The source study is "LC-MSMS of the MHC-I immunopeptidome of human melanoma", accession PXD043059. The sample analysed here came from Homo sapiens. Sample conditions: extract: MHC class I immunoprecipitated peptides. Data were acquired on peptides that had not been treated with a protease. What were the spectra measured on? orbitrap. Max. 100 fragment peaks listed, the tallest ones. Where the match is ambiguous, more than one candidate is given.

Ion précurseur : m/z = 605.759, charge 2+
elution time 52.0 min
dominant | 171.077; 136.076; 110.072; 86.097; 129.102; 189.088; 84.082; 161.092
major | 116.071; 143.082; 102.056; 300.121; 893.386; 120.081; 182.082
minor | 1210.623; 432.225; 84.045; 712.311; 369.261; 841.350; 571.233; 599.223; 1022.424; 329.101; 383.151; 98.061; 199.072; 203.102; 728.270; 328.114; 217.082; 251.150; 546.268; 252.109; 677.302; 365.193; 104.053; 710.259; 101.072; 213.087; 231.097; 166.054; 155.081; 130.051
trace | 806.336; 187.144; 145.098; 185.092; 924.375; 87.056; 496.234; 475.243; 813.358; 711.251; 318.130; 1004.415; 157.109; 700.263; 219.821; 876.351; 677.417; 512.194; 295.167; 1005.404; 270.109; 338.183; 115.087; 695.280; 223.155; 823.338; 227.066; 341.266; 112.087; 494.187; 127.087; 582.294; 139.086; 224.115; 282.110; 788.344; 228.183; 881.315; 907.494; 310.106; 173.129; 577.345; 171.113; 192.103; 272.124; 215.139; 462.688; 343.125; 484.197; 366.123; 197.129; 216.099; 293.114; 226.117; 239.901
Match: STESEMNHLY
Confidence: 99%
Alternatives: nothing close
Calculated mass: 1209.4972 Da | Explained intensity: 56% | Bond coverage: 7 of 9 | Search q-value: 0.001 | Protein match: Alpha-1,6-mannosylglycoprotein 6-beta-N-acetylglucosaminyltransferase B (MGAT5B, Q3V5L5) | Protein positions: 734-743 | Species: Homo sapiens | Observed mass: 1209.503 Da | Stretches of unproven order: S1-T2, S4-E5
Annotation:
imm E-H2O 84.05
imm L/I 86.10
imm N 87.06
imm E 102.06
imm M 104.05
imm H 110.07
imm Y 136.08
a2 161.09
b2-H2O 171.08
y1 182.08
b2 189.09
internal-ES-H2O 199.07
internal-TE-CO 203.10
internal-TE-H2O 213.09
internal-ES 217.08
internal-HL-CO 223.16
internal-NH-CO 224.12
internal-TE 231.10
internal-HL 251.15
internal-NH 252.11
y2 295.17
b3-H2O 300.12
b3 318.13
internal-NHL 365.19
internal-MNH 383.15
y3 432.23
internal-MNHL 496.23
internal-EMNH 512.19
y4 546.27
y5 677.30
y6-H2O 788.34
y7-NH3 876.35
y7 893.39
y8-H2O 1004.42
y8-NH3 1005.40
y8 1022.42